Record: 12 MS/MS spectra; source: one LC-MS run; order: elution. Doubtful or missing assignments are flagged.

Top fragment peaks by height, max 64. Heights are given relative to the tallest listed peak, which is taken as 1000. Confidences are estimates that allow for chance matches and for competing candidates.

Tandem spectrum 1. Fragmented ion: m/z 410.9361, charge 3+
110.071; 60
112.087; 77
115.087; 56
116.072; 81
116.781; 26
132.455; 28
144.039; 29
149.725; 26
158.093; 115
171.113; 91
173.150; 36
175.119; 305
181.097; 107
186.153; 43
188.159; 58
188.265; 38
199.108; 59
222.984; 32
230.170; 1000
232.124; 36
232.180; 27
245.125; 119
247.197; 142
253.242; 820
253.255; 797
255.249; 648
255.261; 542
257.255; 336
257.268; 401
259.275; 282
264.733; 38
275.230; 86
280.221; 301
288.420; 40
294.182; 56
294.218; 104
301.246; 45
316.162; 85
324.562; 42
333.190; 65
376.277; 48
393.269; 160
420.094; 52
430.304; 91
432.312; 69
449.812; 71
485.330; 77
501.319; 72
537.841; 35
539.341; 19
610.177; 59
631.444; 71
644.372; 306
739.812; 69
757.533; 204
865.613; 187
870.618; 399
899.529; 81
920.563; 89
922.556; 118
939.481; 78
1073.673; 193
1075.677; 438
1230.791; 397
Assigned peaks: 112.087 (R-NH3 immonium), 158.093 (y_1-NH3), 175.119 (y_1), 230.170 (whole tag), 245.125 (y_2-NH3), 294.182 (y_5++), 294.218 (b_1++), 485.330 (b_5++), 644.372 (y_6), 757.533 (b_3), 1230.791 (prec)
Match: (tmt)-K(tmt)GLP(ox)VSR (prob. 35%)

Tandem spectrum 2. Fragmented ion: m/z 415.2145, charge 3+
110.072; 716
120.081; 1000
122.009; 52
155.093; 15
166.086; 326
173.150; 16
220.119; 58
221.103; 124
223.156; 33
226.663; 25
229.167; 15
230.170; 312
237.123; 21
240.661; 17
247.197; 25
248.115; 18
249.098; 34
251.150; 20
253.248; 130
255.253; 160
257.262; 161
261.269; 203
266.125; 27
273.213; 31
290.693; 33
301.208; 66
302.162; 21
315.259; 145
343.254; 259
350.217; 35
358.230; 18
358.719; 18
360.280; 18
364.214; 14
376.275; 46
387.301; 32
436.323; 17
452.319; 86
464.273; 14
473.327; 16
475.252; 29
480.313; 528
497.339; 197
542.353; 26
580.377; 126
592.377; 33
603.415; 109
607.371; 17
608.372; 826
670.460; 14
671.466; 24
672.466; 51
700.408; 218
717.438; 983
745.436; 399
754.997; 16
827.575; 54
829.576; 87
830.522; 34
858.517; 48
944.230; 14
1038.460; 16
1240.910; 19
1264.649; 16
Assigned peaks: 110.072 (H immonium), 120.081 (F immonium), 166.086 (y_1), 223.156 (int HL-CO), 230.170 (whole tag), 237.123 (y_2), 240.661 (b_2++), 251.150 (int HL), 266.125 (int HQ), 315.259 (a_1), 343.254 (b_1), 364.214 (b_4-H2O++), 452.319 (a_2), 480.313 (b_2), 580.377 (a_3), 608.372 (b_3), 717.438 (a_4), 745.436 (b_4), 830.522 (a_5), 858.517 (b_5)
Match: [+229.1629]-IHQHLC[+45.9877]AF (prob. 80%)

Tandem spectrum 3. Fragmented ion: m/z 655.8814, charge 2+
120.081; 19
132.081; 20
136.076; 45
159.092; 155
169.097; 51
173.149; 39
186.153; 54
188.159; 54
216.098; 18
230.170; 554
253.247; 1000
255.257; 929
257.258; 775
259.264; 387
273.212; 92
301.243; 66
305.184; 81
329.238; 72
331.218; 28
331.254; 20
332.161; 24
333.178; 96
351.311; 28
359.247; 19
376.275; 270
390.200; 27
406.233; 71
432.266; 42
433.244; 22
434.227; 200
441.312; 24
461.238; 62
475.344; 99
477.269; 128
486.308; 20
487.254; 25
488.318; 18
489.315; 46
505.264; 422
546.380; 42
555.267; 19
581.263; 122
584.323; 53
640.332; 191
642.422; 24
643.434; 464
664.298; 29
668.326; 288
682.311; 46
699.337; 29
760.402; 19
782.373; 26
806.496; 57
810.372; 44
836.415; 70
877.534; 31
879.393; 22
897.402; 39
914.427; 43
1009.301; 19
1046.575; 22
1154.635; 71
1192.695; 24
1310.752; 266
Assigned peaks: 136.076 (Y immonium), 230.170 (whole tag), 305.184 (a_1), 332.161 (int AYP), 333.178 (b_1), 359.247 (y_1-NH3), 376.275 (y_1), 406.233 (a_2), 434.227 (b_2), 475.344 (y_2), 477.269 (a_3), 487.254 (b_3-H2O), 505.264 (b_3), 546.380 (y_3), 640.332 (a_4), 643.434 (y_4), 668.326 (b_4), 806.496 (y_5), 836.415 (b_6), 877.534 (y_6), 1310.752 (prec)
Match: [+229.1629]-CTAYPAVK[+229.1629] (prob. 90%)
Protein: Protein DJ-1 D (KIW84_054138, A0A9D4WV12) | Species: Pisum sativum

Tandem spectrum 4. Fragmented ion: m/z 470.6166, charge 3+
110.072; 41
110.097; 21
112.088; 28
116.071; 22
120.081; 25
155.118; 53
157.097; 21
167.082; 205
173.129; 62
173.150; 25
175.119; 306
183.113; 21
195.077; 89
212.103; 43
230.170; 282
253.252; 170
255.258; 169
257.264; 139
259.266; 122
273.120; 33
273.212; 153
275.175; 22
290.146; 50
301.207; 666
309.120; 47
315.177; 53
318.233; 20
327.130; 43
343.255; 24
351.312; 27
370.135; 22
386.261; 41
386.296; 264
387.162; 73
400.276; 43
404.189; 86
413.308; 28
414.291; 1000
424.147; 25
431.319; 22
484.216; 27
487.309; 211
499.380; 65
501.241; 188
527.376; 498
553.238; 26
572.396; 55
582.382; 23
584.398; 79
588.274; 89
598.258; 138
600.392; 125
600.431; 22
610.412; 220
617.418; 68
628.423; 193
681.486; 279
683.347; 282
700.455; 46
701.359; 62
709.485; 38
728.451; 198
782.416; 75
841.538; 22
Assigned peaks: no ion series assigned
Match: no peptide assigned

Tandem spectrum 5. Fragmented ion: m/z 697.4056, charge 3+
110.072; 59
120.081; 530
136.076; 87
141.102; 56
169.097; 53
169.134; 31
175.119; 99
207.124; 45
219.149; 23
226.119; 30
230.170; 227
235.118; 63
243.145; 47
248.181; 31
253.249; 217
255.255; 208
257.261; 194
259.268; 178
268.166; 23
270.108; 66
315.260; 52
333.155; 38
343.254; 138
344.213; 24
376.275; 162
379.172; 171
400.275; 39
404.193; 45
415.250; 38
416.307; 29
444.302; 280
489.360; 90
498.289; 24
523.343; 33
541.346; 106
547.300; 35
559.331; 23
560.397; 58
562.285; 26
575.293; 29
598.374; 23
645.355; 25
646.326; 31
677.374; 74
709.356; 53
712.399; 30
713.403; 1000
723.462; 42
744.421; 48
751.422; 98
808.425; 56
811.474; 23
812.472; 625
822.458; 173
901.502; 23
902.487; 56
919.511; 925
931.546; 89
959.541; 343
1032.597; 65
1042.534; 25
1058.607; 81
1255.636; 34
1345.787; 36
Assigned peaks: 110.072 (H immonium), 120.081 (F immonium), 141.102 (int PA-CO), 169.097 (int PA), 175.119 (y_1), 226.119 (int PAG), 230.170 (whole tag), 268.166 (int PVA), 270.108 (int PGD), 315.260 (a_1), 343.254 (b_1), 379.172 (int PAGH(ox)), 416.307 (a_2), 444.302 (b_2), 523.343 (b_3-H2O), 575.293 (int PAGH(ox)PV), 598.374 (b_4), 677.374 (y_6-NH3), 713.403 (b_5), 751.422 (y_7), 812.472 (b_6), 822.458 (y_8), 902.487 (y_9-NH3), 919.511 (y_9), 931.546 (a_7), 959.541 (b_7), 1032.597 (y_10), 1058.607 (b_8)
Match: (tmt)-LTPGDVFVIPAGH(ox)PVAVR (prob. 55%)

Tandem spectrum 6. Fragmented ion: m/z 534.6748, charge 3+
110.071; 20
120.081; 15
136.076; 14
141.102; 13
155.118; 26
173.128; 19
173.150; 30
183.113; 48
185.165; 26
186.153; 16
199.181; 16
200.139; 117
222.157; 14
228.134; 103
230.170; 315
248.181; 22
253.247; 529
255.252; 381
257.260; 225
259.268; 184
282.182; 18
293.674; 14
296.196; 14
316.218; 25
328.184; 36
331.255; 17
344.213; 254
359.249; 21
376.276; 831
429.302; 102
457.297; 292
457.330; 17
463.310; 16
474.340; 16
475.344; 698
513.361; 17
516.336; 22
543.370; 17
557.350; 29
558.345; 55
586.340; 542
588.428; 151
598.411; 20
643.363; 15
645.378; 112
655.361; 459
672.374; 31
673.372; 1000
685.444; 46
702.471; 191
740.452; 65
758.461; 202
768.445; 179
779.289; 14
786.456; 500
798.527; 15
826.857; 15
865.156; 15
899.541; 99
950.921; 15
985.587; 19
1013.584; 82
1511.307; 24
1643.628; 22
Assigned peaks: 200.139 (int IN-CO), 228.134 (int IN), 230.170 (whole tag), 316.218 (a_1), 344.213 (b_1), 359.249 (y_1-NH3), 376.276 (y_1), 429.302 (a_2), 457.297 (b_2), 475.344 (y_2), 558.345 (a_3), 586.340 (b_3), 588.428 (y_3), 645.378 (a_4), 655.361 (b_4-H2O), 673.372 (b_4), 685.444 (y_4-NH3), 702.471 (y_4), 758.461 (a_5), 768.445 (b_5-H2O), 786.456 (b_5), 798.527 (y_5-NH3), 899.541 (b_6), 985.587 (a_7), 1013.584 (b_7)
Match: (tmt)-NIESLINLVK(tmt) isolated at M+1 (prob. 99%)
Mods: a TMT 6/10/11-plex tag on the N-terminus and a TMT 6/10/11-plex tag on K10 | Elemental formula: C67[13C]8H131N15[15N]2O20 | Explained intensity: 76% | Protein: Soyasaponin III rhamnosyltransferase (KIW84_015765, A0A9D5H1C9) | Species: Pisum sativum

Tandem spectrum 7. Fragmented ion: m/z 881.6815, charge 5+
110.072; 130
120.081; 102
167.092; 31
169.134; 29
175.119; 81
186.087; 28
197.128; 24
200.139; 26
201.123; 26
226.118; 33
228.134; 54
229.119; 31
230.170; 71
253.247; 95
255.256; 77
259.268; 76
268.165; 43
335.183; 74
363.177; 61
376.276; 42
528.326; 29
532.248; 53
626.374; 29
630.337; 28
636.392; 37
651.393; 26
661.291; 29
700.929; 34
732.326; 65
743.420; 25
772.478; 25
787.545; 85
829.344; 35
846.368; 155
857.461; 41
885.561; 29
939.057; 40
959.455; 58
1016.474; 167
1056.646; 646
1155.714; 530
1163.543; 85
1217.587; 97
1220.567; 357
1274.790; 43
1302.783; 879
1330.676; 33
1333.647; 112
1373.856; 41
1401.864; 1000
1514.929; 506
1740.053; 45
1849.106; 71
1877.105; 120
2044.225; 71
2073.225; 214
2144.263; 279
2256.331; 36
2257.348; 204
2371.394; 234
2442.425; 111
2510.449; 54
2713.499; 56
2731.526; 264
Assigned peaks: 110.072 (H immonium), 120.081 (F immonium), 169.134 (int PV-CO), 175.119 (y_1), 186.087 (int NA), 197.128 (int PV), 200.139 (int IN-CO), 201.123 (int LS), 226.118 (int PAG), 228.134 (int IN), 229.119 (int DL), 230.170 (whole tag), 268.165 (int PVA), 363.177 (int PAGH), 532.248 (y_4), 626.374 (b_14+++), 661.291 (y_5), 732.326 (y_6), 787.545 (b_3), 829.344 (y_7-NH3), 846.368 (y_7), 939.057 (b_14++), 959.455 (y_8), 1016.474 (y_9), 1056.646 (b_6), 1155.714 (b_7), 1163.543 (y_10), 1220.567 (y_11), 1274.790 (a_8), 1302.783 (b_8), 1333.647 (y_12), 1514.929 (b_10), 1740.053 (b_13), 1849.106 (a_14), 1877.105 (b_14), 2073.225 (b_16), 2144.263 (b_17), 2257.348 (b_18), 2371.394 (b_19), 2442.425 (b_20), 2713.499 (b_23-H2O), 2731.526 (b_23)
Match: (tmt)-K(tmt)LSPGDVFVIPAGHPVAINASSDLNLIGFGINAENNER (prob. 99%)
Mods: a TMT 6/10/11-plex tag on the N-terminus and a TMT 6/10/11-plex tag on K1 | Elemental formula: C191[13C]8H317N51[15N]2O59 | Explained intensity: 76%

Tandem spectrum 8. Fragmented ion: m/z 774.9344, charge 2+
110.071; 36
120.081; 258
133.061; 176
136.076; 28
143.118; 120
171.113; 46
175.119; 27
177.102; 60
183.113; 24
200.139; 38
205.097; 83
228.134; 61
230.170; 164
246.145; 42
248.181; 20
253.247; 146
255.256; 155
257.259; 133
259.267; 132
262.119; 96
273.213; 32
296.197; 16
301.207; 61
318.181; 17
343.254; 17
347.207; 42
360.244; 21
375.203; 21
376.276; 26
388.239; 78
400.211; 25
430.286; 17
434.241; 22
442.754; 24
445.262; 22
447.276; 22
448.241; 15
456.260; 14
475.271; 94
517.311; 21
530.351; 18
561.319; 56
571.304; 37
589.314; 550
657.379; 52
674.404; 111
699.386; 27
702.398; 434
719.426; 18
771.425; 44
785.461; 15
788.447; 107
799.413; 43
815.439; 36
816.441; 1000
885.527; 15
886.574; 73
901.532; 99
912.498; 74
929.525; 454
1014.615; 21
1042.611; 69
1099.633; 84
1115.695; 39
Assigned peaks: 120.081 (F immonium), 133.061 (y_1), 143.118 (int LG-CO), 171.113 (int LG), 177.102 (int GF-CO), 205.097 (int GF), 228.134 (y_2-H2O), 230.170 (whole tag), 246.145 (y_2), 262.119 (int GFG), 273.213 (a_1), 301.207 (b_1), 318.181 (int LGF), 360.244 (a_2), 375.203 (int LGFG), 388.239 (b_2), 447.276 (a_3), 475.271 (b_3), 561.319 (a_4), 571.304 (b_4-H2O), 589.314 (b_4), 674.404 (a_5), 702.398 (b_5), 788.447 (a_6), 799.413 (b_6-NH3), 816.441 (b_6), 901.532 (a_7), 912.498 (b_7-NH3), 929.525 (b_7), 1014.615 (a_8), 1042.611 (b_8), 1099.633 (b_9)
Match: (tmt)-ASSNLNLLGFGIN (prob. 99%)
Mods: a TMT 6/10/11-plex tag on the N-terminus | Elemental formula: C66[13C]4H114N17[15N]O21 | Explained intensity: 77%

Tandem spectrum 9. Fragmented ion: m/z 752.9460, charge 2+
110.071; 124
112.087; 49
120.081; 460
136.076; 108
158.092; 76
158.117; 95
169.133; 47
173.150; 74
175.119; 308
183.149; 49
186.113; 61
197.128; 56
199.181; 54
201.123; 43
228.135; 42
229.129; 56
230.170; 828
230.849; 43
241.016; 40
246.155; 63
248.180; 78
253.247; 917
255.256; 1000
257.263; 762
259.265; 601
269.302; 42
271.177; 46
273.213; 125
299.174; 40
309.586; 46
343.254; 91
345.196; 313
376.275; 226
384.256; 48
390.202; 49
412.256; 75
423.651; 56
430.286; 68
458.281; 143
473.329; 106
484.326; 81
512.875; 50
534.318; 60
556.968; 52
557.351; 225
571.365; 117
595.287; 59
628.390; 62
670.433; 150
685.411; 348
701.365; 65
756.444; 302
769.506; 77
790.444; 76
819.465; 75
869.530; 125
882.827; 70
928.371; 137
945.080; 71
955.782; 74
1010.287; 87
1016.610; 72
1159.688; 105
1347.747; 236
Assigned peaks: 112.087 (R-NH3 immonium), 120.081 (F immonium), 158.092 (y_1-NH3), 175.119 (y_1), 229.129 (y_2-NH3), 230.170 (whole tag), 246.155 (y_2), 299.174 (int LNA), 345.196 (b_1), 390.202 (int IFE), 412.256 (int ILNA), 430.286 (a_2), 458.281 (b_2), 571.365 (b_3), 685.411 (b_4), 756.444 (b_5), 819.465 (y_7), 869.530 (b_6), 1016.610 (b_7), 1159.688 (y_10)
Match: (tmt)-DILNAIFEIAR isolated at M+1 (prob. 99%)
Mods: a TMT 6/10/11-plex tag on the N-terminus | Elemental formula: C66[13C]4H115N16[15N]O19 | Explained intensity: 36% | Protein: Aspartate carbamoyltransferase 3, chloroplastic (PYRB3, Q43064) | Species: Pisum sativum

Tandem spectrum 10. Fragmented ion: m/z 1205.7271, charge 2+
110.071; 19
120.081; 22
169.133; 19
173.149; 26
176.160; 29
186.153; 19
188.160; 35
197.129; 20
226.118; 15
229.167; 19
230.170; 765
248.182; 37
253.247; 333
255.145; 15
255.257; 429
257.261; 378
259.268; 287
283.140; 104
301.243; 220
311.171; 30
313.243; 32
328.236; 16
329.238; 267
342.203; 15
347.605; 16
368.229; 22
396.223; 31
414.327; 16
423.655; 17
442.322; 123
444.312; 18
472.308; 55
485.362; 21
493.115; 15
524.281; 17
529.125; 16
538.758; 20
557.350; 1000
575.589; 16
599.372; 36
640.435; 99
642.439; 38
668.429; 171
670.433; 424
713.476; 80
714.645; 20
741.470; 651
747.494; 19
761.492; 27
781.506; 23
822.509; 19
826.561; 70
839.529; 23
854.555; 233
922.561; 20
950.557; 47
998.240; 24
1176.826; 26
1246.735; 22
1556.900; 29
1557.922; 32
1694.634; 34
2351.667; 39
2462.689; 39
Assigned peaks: 120.081 (F immonium), 169.133 (int PV-CO), 197.129 (int PV), 230.170 (whole tag), 283.140 (int PGQ), 301.243 (a_1), 311.171 (int PVN), 329.238 (b_1), 342.203 (int LDL), 396.223 (int PGQL), 414.327 (a_2), 442.322 (b_2), 444.312 (int NK(tmt)-CO), 472.308 (int NK(tmt)), 524.281 (int PGQLQ), 557.350 (b_3), 642.439 (a_4), 668.429 (int PVNK(tmt)), 670.433 (b_4), 713.476 (a_5), 741.470 (b_5), 761.492 (b_10++), 822.509 (int PVNK(tmt)PG), 826.561 (a_6), 854.555 (b_6), 1246.735 (y_9), 1556.900 (y_12)
Match: (tmt)-VLDLAIPVNK(tmt)PGQLQSFL (prob. 90%)
Mods: a TMT 6/10/11-plex tag on the N-terminus and a TMT 6/10/11-plex tag on K10 | Elemental formula: C107[13C]8H190N24[15N]2O29 | Explained intensity: 66%

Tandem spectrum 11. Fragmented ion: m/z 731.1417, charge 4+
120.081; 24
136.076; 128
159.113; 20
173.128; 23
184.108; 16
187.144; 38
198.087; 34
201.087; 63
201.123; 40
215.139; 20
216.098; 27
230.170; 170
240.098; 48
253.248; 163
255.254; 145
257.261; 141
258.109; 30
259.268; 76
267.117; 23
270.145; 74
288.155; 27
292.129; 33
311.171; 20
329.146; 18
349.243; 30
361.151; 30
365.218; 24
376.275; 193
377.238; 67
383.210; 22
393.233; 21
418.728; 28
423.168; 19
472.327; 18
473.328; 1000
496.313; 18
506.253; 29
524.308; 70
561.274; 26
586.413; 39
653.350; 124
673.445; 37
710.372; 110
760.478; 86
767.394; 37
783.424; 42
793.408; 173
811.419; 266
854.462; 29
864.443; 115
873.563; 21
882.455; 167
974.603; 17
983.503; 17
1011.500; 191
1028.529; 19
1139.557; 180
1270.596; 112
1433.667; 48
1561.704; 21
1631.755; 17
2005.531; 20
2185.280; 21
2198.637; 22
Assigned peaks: 120.081 (F immonium), 136.076 (Y immonium), 173.128 (int SL-CO), 187.144 (int TL-CO), 198.087 (int QS-H2O), 201.087 (int AE), 201.123 (int SL), 215.139 (int TL), 216.098 (int QS), 230.170 (whole tag), 240.098 (int EQ-H2O), 258.109 (int EQ), 270.145 (int SLS-H2O), 288.155 (int SLS), 292.129 (int YQ), 329.146 (int AEQ), 349.243 (a_1), 376.275 (y_1), 377.238 (b_1), 423.168 (int QMY), 473.328 (y_2), 496.313 (a_2), 524.308 (b_2), 586.413 (y_3), 653.350 (b_3), 673.445 (y_4), 710.372 (b_4), 760.478 (y_5), 783.424 (a_5), 793.408 (b_5-H2O), 811.419 (b_5), 854.462 (a_6), 864.443 (b_6-H2O), 873.563 (y_6), 882.455 (b_6), 974.603 (y_7), 983.503 (a_7), 1011.500 (b_7), 1139.557 (b_8), 1270.596 (b_9), 1433.667 (b_10)
Match: (tmt)-FFEGTAEQMYQSLSVTLSSLPK(tmt) (prob. 99%)
Mods: a TMT 6/10/11-plex tag on the N-terminus and a TMT 6/10/11-plex tag on K22 | Elemental formula: C127[13C]8H211N27[15N]2O40S | Explained intensity: 81% | Protein: hydroxyacylglutathione hydrolase (KIW84_021973, A0A9D5B4P6) | Species: Pisum sativum

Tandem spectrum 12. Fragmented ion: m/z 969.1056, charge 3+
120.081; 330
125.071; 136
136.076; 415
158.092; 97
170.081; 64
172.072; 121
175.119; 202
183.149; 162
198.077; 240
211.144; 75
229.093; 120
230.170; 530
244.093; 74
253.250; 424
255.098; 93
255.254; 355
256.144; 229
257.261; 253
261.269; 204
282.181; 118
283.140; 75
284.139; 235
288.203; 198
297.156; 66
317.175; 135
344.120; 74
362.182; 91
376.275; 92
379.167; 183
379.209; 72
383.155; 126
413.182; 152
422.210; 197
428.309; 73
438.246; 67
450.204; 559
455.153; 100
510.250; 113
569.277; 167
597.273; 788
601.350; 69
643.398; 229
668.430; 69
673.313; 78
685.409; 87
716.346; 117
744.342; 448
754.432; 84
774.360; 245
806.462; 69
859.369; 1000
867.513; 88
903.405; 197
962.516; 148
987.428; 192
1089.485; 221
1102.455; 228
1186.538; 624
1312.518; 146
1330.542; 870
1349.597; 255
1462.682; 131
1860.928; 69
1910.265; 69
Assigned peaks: 120.081 (F immonium), 136.076 (Y immonium), 158.092 (y_1-NH3), 172.072 (int GN), 175.119 (y_1), 229.093 (int GNG), 230.170 (whole tag), 244.093 (int DQ), 256.144 (int PW-CO), 284.139 (int PW), 344.120 (int DGNG), 362.182 (y_3-NH3), 379.167 (b_1), 379.209 (y_3), 413.182 (int PWE), 422.210 (a_2), 450.204 (b_2), 510.250 (y_4), 569.277 (a_3), 597.273 (b_3), 673.313 (y_5), 716.346 (a_4), 744.342 (b_4), 774.360 (y_6), 859.369 (b_5), 903.405 (y_7), 987.428 (b_6), 1089.485 (y_8), 1102.455 (b_7), 1186.538 (y_9), 1312.518 (b_10-H2O), 1330.542 (b_10), 1349.597 (y_10), 1462.682 (y_11)
Match: [+229.1629]-C[+45.9877]AFFDQDGNGIIYPWETYMGFR (prob. 90%)
Protein: Peroxygenase (KIW84_063752, A0A9D4W9R0) | Species: Pisum sativum

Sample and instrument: Biological source: Lathyrus oleraceus subsp. oleraceus. Sample details: material: seed protein isolate. Cleaved with trypsin. Data acquired on Q Exactive.